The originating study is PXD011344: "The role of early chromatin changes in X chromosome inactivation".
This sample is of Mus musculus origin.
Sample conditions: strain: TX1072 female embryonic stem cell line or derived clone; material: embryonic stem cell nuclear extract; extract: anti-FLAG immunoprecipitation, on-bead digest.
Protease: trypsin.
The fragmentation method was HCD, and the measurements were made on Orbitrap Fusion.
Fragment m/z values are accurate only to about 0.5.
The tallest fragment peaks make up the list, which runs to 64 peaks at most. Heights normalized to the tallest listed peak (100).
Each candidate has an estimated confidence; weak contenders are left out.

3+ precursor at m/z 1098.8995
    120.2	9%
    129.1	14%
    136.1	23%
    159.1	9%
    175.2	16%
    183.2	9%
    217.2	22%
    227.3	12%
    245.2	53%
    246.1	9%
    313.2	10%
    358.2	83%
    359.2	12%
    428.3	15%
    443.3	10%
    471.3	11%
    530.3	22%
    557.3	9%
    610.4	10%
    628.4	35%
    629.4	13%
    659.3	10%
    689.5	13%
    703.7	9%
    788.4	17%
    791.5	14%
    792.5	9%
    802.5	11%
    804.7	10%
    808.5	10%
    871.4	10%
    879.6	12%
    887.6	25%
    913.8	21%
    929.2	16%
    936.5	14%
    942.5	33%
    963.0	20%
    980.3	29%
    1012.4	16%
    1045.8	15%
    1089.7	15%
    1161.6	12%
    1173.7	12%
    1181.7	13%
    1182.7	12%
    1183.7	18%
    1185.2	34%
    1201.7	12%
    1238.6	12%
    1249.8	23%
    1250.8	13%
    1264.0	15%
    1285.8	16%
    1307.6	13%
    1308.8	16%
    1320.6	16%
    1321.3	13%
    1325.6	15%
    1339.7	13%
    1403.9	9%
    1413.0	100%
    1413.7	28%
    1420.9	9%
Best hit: MLLLPSAAEGQGTAITHALTSASSVCQVEPVGR, 90%
Mods: none; Mass error: +0.6 ppm; Share of listed intensity explained: 44%; Protein's organism: Mus musculus; Residues the ladder does not order: M1-L2, P5-A8, G10-H17, A18-V25, C26-V28, P30-G32
Peaks accounted for:
    120.2	9% "unknown"
    129.1	14% "unknown"
    136.1	23% "unknown"
    159.1	9% "unknown"
    175.2	16% "y1"
    183.2	9% "unknown"
    217.2	22% "a2"
    227.3	12% "unknown"
    245.2	53% "b2"
    246.1	9% "unknown"
    313.2	10% "unknown"
    358.2	83% "b3"
    359.2	12% "b3 M+1"
    428.3	15% "y4"
    443.3	10% "a4"
    471.3	11% "b4"
    530.3	22% "unknown"
    557.3	9% "y5"
    610.4	10% "unknown"
    628.4	35% "unknown"
    629.4	13% "unknown"
    659.3	10% "unknown"
    689.5	13% "unknown"
    703.7	9% "unknown"
    788.4	17% "unknown"
    791.5	14% "unknown"
    792.5	9% "unknown"
    802.5	11% "y16(2+)"
    804.7	10% "unknown"
    808.5	10% "unknown"
    871.4	10% "unknown"
    879.6	12% "unknown"
    887.6	25% "y8"
    913.8	21% "unknown"
    929.2	16% "unknown"
    936.5	14% "unknown"
    942.5	33% "y29(3+)"
    963.0	20% "unknown"
    980.3	29% "b20-H2O(2+) or y30(3+)"
    1012.4	16% "unknown"
    1045.8	15% "unknown"
    1089.7	15% "unknown"
    1161.6	12% "unknown"
    1173.7	12% "unknown"
    1181.7	13% "unknown"
    1182.7	12% "unknown"
    1183.7	18% "unknown"
    1185.2	34% "y24(2+)"
    1201.7	12% "unknown"
    1238.6	12% "unknown"
    1249.8	23% "y25(2+)"
    1250.8	13% "unknown"
    1264.0	15% "unknown"
    1285.8	16% "unknown"
    1307.6	13% "unknown"
    1308.8	16% "unknown"
    1320.6	16% "y27(2+) or b27(2+)"
    1321.3	13% "unknown"
    1325.6	15% "unknown"
    1339.7	13% "unknown"
    1403.9	9% "y29-H2O(2+)"
    1413.0	100% "y29(2+)"
    1413.7	28% "unknown"
    1420.9	9% "unknown"